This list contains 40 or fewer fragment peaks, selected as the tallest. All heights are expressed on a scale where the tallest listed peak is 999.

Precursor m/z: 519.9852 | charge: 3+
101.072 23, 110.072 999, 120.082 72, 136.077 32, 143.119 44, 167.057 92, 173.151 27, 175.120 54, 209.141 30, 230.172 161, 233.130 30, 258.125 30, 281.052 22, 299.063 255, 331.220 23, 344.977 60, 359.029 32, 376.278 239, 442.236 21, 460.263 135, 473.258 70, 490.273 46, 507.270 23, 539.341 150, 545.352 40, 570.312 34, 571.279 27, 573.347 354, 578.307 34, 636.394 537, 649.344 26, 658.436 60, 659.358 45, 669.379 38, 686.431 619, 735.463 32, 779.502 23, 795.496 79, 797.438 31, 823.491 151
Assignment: [TMT6plex]-TELLHVPYK[TMT6plex] 99%
PTMs: a TMT 6/10/11-plex tag on the N-terminus and a TMT 6/10/11-plex tag on K9; Elemental formula: C68[13C]8H122N14[15N]2O18; Theoretical neutral mass: 1556.9332 Da; Explained intensity: 75%; Bond coverage: 8 of 8; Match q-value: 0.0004; Taxon: Cupriavidus necator; Observed mass: 1556.934 Da; Residues the ladder does not order: none
Interpreted peaks:
  110.072 H immonium
  136.077 Y immonium
  230.172 whole tag
  331.220 b(1)
  376.278 y(1)
  460.263 b(2)
  539.341 y(2)
  545.352 a(3)
  573.347 b(3)
  636.394 y(3)
  658.436 a(4)
  686.431 b(4)
  735.463 y(4)
  795.496 a(5)
  823.491 b(5)

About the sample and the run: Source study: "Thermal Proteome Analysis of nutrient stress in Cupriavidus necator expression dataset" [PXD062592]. The sample was taken from Cupriavidus necator H16. Conditions of this sample: strain: H16; material: cells. The sample was digested using trypsin. Data acquired on Q Exactive. Note that fragments of known charge are reported as if singly charged.